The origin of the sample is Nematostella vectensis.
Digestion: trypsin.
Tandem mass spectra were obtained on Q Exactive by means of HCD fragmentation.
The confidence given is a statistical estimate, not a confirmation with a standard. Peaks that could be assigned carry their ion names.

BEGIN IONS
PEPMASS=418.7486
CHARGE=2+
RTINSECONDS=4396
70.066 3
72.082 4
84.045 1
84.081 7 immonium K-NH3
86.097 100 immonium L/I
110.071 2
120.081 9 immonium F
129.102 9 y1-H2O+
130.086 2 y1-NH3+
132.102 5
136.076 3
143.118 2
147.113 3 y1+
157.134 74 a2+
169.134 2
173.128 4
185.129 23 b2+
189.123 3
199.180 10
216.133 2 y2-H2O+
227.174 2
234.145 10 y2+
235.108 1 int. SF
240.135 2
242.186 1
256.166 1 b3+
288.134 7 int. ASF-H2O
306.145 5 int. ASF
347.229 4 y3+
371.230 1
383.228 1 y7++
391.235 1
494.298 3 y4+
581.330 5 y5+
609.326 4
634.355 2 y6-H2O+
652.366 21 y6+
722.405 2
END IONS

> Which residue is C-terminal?
Lysine, K.

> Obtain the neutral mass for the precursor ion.
(m/z − 1.00728) × 2 = 835.483 Da.

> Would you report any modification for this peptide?
Negative.

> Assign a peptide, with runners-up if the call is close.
{"ALASFLSK": "very high"}